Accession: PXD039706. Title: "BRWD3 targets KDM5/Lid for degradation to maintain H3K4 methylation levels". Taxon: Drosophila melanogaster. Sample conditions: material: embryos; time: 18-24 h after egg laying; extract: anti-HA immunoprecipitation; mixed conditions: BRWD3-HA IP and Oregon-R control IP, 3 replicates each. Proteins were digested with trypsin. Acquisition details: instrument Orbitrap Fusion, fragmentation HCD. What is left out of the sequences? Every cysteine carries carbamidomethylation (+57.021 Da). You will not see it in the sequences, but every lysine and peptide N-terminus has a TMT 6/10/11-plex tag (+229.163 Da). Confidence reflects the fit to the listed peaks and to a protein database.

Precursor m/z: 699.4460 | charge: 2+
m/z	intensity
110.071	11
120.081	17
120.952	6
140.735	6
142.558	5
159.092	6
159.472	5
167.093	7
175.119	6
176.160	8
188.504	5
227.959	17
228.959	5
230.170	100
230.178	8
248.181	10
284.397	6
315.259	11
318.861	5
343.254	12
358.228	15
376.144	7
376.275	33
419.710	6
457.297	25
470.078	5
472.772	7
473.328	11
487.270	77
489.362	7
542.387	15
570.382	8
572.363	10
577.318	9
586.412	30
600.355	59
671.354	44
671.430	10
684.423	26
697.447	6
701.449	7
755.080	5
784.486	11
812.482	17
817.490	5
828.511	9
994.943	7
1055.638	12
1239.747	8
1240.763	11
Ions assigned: 230.170 (whole tag), 376.275 (y_1+), 586.412 (y_3+), 684.423 (b_4+), 457.297 (b_2+), 812.482 (b_5+), 542.387 (a_3+), 1055.638 (y_7+), 343.254 (b_1+), 315.259 (a_1+), 784.486 (a_5+), 828.511 (y_5+), 570.382 (b_3+), 489.362 (y_2+), 697.447 (y_4-NH3+)
Potential peptides:
  ININQPLK (0.99)
Mods: only the fixed ones
Molecular formula: C58[13C]8H114N14[15N]2O16
Monoisotopic mass: 1396.8808 Da
Precursor error: -2.4 ppm
Explained intensity: 42%
Bonds covered: 7 of 7
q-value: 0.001